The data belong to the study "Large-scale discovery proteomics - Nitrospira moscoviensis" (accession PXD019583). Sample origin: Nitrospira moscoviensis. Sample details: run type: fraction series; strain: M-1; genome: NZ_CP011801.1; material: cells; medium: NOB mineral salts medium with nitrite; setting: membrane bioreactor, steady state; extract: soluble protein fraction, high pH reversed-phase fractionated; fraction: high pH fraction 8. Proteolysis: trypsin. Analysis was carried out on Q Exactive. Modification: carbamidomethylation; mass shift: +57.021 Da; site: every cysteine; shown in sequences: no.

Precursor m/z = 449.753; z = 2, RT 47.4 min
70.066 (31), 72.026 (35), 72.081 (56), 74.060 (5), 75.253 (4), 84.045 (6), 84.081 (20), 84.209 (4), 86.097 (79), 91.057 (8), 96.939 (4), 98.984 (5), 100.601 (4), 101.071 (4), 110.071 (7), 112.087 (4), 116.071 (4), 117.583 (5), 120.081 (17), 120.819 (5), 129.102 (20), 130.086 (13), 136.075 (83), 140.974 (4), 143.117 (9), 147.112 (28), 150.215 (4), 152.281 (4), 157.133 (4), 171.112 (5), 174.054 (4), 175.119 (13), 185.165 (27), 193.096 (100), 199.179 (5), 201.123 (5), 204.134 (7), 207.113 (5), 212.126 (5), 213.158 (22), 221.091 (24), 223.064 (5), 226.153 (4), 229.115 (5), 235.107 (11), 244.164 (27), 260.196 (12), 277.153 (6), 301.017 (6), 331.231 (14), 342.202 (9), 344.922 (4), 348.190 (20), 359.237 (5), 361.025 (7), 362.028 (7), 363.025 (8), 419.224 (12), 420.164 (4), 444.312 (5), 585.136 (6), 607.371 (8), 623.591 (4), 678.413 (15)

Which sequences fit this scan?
{"GYAYLALK": "almost certain, 99%"}

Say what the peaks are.
- 147.112: y1
- 260.196: y2
- 331.231: y3
- 444.312: y4
- 607.371: y5
- 678.413: y6
- 221.091: b2
- 129.102: y1-H2O
- 130.086: y1-NH3
- 193.096: a2
- 207.113: int. YA-CO
- 235.107: int. YA
- 277.153: int. YL
- 348.190: int. AYL
- 419.224: int. AYLA
- 84.081: Imm-K-NH3
- 86.097: Imm-L/I
- 136.075: Imm-Y

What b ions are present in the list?
b2.

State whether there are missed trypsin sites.
No missed cleavages.